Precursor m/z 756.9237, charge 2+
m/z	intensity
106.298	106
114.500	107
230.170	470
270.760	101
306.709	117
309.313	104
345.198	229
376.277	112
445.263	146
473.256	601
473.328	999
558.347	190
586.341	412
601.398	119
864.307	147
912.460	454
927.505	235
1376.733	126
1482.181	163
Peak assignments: 230.170 cleaved tag | 345.198 b(1) | 376.277 y(1) | 445.263 a(2) | 473.256 b(2) | 473.328 y(2) | 558.347 a(3) | 586.341 b(3) | 912.460 b(6) | 927.505 y(6)
Rank 1: (tmt)-DQLPNDQPK(tmt)
Probability: 99%
Modifications: a TMT 6/10/11-plex tag on the N-terminus and a TMT 6/10/11-plex tag on K9
Molecular formula: C60[13C]8H111N15[15N]2O21
Monoisotopic mass: 1511.8350 Da
Bond coverage: 6 of 8
Source protein: Ribosomal protein S6 kinase alpha-6 (RPS6KA6, Q9UK32)
Position in protein: 687-695
Residues whose order the peaks leave open: P4-D6

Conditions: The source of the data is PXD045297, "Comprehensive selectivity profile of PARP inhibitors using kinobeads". The sample was obtained from Homo sapiens. Experimental condition: material: lysate mix of HEK293, K-562, HepG2 cells and placenta; method: kinobeads pull-down, TMT labelled. Digestion of the proteins employed trypsin.